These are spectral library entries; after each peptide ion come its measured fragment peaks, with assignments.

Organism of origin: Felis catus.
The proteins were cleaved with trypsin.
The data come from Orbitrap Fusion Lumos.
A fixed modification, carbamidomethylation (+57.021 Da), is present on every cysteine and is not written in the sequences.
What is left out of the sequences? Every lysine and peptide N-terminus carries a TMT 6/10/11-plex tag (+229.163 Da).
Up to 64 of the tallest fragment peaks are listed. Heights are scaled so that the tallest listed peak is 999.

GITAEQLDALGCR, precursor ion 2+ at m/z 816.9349
> 101.070;57 [immonium Q]
> 102.266;54
> 104.435;62
> 110.071;180
> 118.852;59
> 120.080;105
> 120.823;64
> 133.267;65
> 133.507;73
> 136.075;120
> 137.622;67
> 137.770;79
> 139.637;91
> 165.575;73
> 167.390;83
> 175.118;274 [y1]
> 178.240;220
> 178.930;81
> 230.169;595 [tag ion]
> 287.190;197 [b1]
> 304.160;325
> 343.081;88
> 343.255;96
> 354.743;117
> 372.280;121 [a2]
> 375.143;209 [y3-NH3]
> 376.275;286
> 379.670;124
> 394.587;97
> 400.274;117 [b2]
> 434.199;104
> 473.327;164 [a3]
> 481.211;107
> 501.323;141 [b3]
> 530.349;224
> 576.290;748 [y5]
> 621.654;111
> 631.398;126
> 701.402;301 [b5]
> 714.397;136
> 784.938;999
> 829.461;238 [b6]
> 838.485;104
> 940.559;129
> 1057.566;441 [b8]
> 1128.608;163 [b9]
> 1132.544;145 [y10]
> 1233.583;150 [y11]
> 1265.712;137
> 1346.657;118 [y12]
> 1403.679;120
> 1466.506;115
> 1474.725;153
> 1475.727;428
> 1478.740;191
Chance of being right: 99%

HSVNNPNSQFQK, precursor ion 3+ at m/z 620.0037
> 120.080;64 [immonium F]
> 184.107;43 [int(NP-CO)]
> 212.102;159 [int(NP)]
> 216.097;46 [int(SQ)]
> 230.170;186 [tag ion]
> 263.170;59
> 281.124;56 [int(PNS-H2O)]
> 299.134;146 [int(PNS)]
> 334.189;140 [b4++]
> 367.228;177 [b1]
> 368.700;85
> 376.275;483 [y1]
> 377.213;64
> 381.228;48
> 382.697;106 [b5-NH3++]
> 391.211;305 [b5++]
> 410.166;70
> 427.193;37 [int(PNSQ)]
> 431.224;36 [b6-NH3++]
> 439.737;148 [b6++]
> 454.260;200 [b2]
> 465.734;69
> 474.248;72
> 486.322;48 [y2-H2O]
> 487.307;183 [y2-NH3]
> 488.245;108 [b7-NH3++]
> 496.758;65 [b7++]
> 504.333;636 [y2]
> 522.269;36
> 522.755;59
> 523.248;42
> 525.334;51 [a3]
> 530.291;41 [y7-H2O++]
> 530.784;79 [y7-NH3++]
> 531.269;88 [b8-H2O++]
> 531.761;125 [b8-NH3++]
> 535.318;59 [b3-H2O]
> 539.297;80 [y7++]
> 540.274;133 [b8++]
> 553.328;205 [b3]
> 587.277;44
> 595.790;49 [b9-NH3++]
> 650.398;45
> 651.401;800 [y3]
> 666.382;45
> 667.371;350 [b4]
> 684.397;66
> 736.392;42
> 753.419;90 [a5]
> 762.433;138 [y4-NH3]
> 763.400;43 [b5-H2O]
> 764.387;167 [b5-NH3]
> 779.459;199 [y4]
> 780.410;59
> 781.413;999 [b5]
> 782.404;53
> 849.464;37 [y5-NH3]
> 866.491;327 [y5]
> 963.507;61 [y6-NH3]
> 980.533;91 [y6]
> 992.507;87 [b7]
> 1060.558;39 [y7-NH3]
> 1061.528;41 [b8-H2O]
> 1077.584;50 [y7]
Chance of being right: 99%

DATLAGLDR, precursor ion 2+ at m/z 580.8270
> 101.071;63
> 112.087;77 [immonium R-NH3]
> 158.056;52
> 158.092;93 [y1-NH3]
> 175.119;999 [y1]
> 178.238;90
> 230.077;72
> 230.170;396 [tag ion]
> 248.180;64
> 273.119;215 [y2-NH3]
> 273.212;65
> 306.681;56
> 337.198;68
> 344.212;129
> 345.197;277 [b1]
> 351.203;67
> 376.275;103
> 388.238;75 [a2]
> 404.699;58
> 416.233;135 [b2]
> 433.296;372
> 443.225;65 [y4-NH3]
> 460.252;81 [y4]
> 463.285;51
> 468.726;60
> 491.280;194
> 517.281;346 [b3]
> 531.287;92 [y5]
> 548.817;52
> 558.814;152
> 562.338;243
> 571.820;223 [prec-H2O++]
> 578.311;125
> 602.370;79 [a4]
> 612.355;53 [b4-H2O]
> 630.364;407 [b4]
> 644.370;124 [y6]
> 673.372;102
> 674.374;104
> 690.396;129
> 691.398;149
> 693.338;197
> 694.341;247
> 701.400;355 [b5]
> 745.417;139 [y7]
> 758.421;708 [b6]
> 761.469;61
> 807.382;103
> 808.382;158
> 816.454;628 [y8]
> 825.411;80
> 843.508;70 [a7]
> 871.504;198 [b7]
> 909.453;66
> 919.421;53
> 931.480;205
> 935.436;93
> 936.441;168
> 986.530;647 [b8]
> 1002.516;403
> 1002.612;59
> 1003.514;549
> 1006.521;345
> 1006.618;53
Chance of being right: 99%

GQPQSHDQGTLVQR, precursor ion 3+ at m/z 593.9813
> 110.071;61 [immonium H]
> 115.086;12
> 173.149;12
> 175.118;40 [y1]
> 226.118;16
> 230.170;68 [tag ion]
> 253.092;15
> 301.334;11
> 313.207;12
> 335.206;16
> 355.070;25
> 356.071;26
> 367.229;12
> 376.726;13
> 400.964;11
> 409.357;11
> 415.250;100 [b2]
> 418.731;24
> 423.723;17 [b6-H2O++]
> 447.746;13
> 448.246;32
> 479.225;14
> 489.762;18
> 490.243;67 [b7++]
> 498.758;29
> 503.311;16
> 527.274;19 [y9++]
> 552.818;29
> 560.818;13
> 561.322;60
> 561.824;999
> 582.305;17
> 582.781;21 [b9++]
> 584.822;13
> 586.311;21
> 587.978;14 [prec-H2O+++]
> 588.305;24 [prec-NH3+++]
> 624.299;27 [b10-H2O++]
> 633.306;19 [b10++]
> 640.359;58 [b4]
> 673.398;66 [y6]
> 680.844;12 [b11-H2O++]
> 683.347;25 [y12++]
> 689.846;21 [b11++]
> 699.401;19 [a5]
> 709.384;18 [b5-H2O]
> 727.393;62 [b5]
> 739.404;12
> 766.346;13
> 784.429;31 [y7-NH3]
> 801.455;75 [y7]
> 810.440;16
> 893.474;19
> 898.466;14 [y8-H2O]
> 916.482;89 [y8]
> 964.513;38
> 965.512;46
> 968.520;33
> 1029.529;31
> 1031.545;28
> 1053.538;14 [y9]
> 1140.574;29 [y10]
> 1457.643;13
> 1512.956;12
Chance of being right: 99%